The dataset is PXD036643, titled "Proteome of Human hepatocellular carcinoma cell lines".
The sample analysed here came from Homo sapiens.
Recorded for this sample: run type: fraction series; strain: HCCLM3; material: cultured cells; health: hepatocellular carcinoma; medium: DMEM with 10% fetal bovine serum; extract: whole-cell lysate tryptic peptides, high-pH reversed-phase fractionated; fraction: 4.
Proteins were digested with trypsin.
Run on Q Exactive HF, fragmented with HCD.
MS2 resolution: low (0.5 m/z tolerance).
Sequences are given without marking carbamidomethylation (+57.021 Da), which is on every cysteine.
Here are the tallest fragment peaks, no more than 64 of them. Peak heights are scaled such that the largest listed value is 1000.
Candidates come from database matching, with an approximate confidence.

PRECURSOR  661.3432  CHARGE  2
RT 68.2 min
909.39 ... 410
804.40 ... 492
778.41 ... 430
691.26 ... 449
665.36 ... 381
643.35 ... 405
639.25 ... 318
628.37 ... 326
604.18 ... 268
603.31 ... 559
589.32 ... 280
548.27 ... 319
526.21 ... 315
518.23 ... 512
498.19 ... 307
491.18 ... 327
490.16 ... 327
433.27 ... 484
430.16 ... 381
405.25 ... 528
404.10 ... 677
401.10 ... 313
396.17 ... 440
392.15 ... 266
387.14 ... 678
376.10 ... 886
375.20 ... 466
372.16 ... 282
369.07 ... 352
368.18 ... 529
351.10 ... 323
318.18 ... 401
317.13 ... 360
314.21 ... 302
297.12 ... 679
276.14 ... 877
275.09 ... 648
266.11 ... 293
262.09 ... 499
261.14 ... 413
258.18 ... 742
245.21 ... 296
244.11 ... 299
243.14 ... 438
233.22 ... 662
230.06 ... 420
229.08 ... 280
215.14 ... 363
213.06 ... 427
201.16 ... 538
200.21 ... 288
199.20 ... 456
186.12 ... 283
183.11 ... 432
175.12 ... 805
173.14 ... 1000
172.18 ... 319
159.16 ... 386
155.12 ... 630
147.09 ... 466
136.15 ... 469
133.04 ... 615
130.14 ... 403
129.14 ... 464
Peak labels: 129.14 [y1-18] | 147.09 [y1] | 172.18 [a2] | 183.11 [b2-17] | 276.14 [y2] | 297.12 [b3-17] | 314.21 [b3] | 396.17 [b4-17] | 518.23 [y4] | 665.36 [y5] | 778.41 [y6] | 804.40 [b7] | 909.39 [y7]
Sequences that fit:
* QANVMLFLEEK (prob. 99%)
Modified residues: none; Calculated mass: 1320.6748 Da; Precursor mass error: -2.2 ppm; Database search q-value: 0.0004; Observed mass: 1320.672 Da; Stretches of unproven order: Q1-N3, L8-E9